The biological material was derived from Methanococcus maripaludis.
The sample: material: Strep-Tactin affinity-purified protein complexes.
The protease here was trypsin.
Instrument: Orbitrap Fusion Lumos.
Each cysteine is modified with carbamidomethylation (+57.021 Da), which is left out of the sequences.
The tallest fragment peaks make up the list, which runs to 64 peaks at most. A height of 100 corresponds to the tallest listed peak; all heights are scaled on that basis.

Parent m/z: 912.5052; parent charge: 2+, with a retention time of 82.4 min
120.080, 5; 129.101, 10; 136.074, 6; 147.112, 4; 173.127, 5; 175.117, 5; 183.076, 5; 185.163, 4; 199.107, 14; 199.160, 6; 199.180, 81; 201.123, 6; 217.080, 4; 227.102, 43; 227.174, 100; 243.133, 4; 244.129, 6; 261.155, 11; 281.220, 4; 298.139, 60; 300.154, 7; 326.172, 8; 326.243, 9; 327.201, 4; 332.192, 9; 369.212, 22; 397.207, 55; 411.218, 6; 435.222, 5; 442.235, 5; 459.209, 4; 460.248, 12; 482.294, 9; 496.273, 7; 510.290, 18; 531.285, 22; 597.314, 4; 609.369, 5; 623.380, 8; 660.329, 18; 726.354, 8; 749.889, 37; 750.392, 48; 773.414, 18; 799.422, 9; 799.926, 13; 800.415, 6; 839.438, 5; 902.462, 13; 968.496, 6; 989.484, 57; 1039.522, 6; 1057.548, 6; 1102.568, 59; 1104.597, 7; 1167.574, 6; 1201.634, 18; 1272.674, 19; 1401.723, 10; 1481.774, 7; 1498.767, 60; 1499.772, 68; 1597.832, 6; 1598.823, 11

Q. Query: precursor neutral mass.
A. Neutral mass: 1822.996 Da; formula: (m/z − 1.00728) × 2.

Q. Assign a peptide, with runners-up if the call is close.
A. IIVPEAVISELEAQANK
Certainty: 0.99

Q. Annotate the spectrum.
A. y1-H2O 129.101, y1 147.112, int IS-CO 173.127, int PE-CO 199.107, a2 199.180, int IS 201.123, int SE 217.080, int PE 227.102, b2 227.174, int EL 243.133, y2-NH3 244.129, y2 261.155, int PEA 298.139, int EAV 300.154, int VPE 326.172, b3 326.243, y3 332.192, int VPEA 397.207, int SELE 459.209, y4 460.248, int PEAVI 510.290, y5 531.285, b6 623.380, y6 660.329, y14^2 749.889, y14^2 13C 750.392, y7 773.414, y15^2 799.422, y15^2 13C 799.926, y8 902.462, y9 989.484, y10 1102.568, y11 1201.634, y12 1272.674, y13 1401.723, y14 1498.767, y14 13C 1499.772, y15 1597.832, y15 13C 1598.823

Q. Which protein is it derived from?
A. ATPase (HNP85_001725, A0A8T4CN24), residues 47 to 63 (shared; other genes: 12).

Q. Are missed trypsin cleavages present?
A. No site was missed.